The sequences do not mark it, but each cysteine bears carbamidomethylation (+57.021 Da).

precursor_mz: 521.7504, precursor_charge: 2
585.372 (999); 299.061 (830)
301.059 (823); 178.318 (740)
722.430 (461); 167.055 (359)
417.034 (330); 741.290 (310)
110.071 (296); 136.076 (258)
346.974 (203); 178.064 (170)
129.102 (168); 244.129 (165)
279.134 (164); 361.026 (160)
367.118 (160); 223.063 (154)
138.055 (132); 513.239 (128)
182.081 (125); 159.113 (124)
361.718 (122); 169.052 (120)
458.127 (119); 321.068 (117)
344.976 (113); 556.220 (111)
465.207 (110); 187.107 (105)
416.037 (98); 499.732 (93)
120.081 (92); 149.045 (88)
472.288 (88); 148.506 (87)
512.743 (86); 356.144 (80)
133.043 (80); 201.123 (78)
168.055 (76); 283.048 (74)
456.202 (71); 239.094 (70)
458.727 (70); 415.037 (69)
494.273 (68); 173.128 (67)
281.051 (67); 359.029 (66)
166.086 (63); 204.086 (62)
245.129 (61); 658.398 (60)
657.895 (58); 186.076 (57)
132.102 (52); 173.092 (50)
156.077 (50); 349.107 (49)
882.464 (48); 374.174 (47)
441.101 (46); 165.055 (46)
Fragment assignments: 132.10 -> y1 +L | 585.37 -> y5 | 722.43 -> y6 +H | 361.72 -> y6++ | 882.46 -> y7 +C | 321.07 -> b2 +CC | 458.13 -> b3 +H | 356.14 -> b5++ +PR | 456.20 -> b7++ +LS | 201.12 -> y2-H2O | 133.04 -> a1 | 512.74 -> precursor-H2O++ | 513.24 -> precursor-NH3++ | 110.07 -> immonium H
Leading candidate: CCHPRLSL
Conf.: almost certain
Alternatives: n/a
Formula: C42H71N15O12S2; Mass error: +1.4 ppm; Share of listed intensity explained: 26%; Cleavages seen: 5 of 7; Peptide ends: one end was not made by the enzyme; Order not fixed by the main ion series: P4-R5, L6-S7

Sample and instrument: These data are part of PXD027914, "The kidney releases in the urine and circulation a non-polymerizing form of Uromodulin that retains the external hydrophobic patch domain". Source species: Homo sapiens. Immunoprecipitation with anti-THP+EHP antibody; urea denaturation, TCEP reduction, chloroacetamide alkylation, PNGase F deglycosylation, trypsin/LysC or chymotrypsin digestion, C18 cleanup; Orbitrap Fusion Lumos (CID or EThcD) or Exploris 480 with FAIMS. The sample: method: Orbitrap Fusion Lumos, chymotrypsin digest, EThcD. Proteolysis was carried out with chymotrypsin. Frag. method: HCD.